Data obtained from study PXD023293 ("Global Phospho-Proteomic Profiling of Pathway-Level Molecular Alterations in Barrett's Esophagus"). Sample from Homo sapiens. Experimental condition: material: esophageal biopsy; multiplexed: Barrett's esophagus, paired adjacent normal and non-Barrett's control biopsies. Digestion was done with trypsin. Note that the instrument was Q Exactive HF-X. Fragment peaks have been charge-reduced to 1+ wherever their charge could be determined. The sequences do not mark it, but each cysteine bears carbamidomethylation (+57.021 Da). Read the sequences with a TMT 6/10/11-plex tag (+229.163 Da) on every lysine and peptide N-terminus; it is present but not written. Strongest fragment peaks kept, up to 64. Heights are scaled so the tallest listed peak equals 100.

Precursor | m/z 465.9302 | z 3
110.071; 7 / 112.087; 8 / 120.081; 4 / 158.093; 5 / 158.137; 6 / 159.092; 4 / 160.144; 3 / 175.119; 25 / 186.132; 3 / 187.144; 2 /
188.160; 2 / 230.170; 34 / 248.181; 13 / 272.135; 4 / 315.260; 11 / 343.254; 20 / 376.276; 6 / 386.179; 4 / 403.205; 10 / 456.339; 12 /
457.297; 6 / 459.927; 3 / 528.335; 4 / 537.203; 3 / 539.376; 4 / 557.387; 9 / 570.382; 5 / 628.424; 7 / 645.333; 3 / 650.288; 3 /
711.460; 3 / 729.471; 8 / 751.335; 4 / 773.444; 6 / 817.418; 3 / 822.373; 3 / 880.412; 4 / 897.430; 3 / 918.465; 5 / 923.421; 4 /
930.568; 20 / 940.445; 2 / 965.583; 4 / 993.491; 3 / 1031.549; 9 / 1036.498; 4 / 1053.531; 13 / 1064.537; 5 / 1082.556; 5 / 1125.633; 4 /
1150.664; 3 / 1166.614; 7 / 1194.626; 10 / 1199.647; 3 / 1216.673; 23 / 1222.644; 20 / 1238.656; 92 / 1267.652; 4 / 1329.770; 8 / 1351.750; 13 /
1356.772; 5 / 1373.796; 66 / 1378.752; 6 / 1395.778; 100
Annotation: y1 at 175.119, y3 at 403.205, y8 at 940.445, y9 at 1053.531, b1 at 343.254, b2 at 456.339, b3 at 557.387, b4 at 628.424, b5 at 729.471, y1-NH3 at 158.093, y2-NH3 at 272.135, y3-NH3 at 386.179, y4-NH3 at 537.203, y5-NH3 at 650.288, y6-NH3 at 751.335, y7-NH3 at 822.373, y8-NH3 at 923.421, y9-NH3 at 1036.498, b3-H2O at 539.376, b5-H2O at 711.460, a1 at 315.260, precursor-H2O 3+ at 459.927, precursor at 1395.778, imm. R-NH3 at 112.087, whole tag at 230.170
Possible peptides:
1. ILTATIENNR, carrying a sodium ion in place of a proton (+21.982 Da) at an undetermined site - 90%
Source protein: Keratin, type I cytoskeletal 13 (KRT13, P13646); Residues: 166-175; Species: Homo sapiens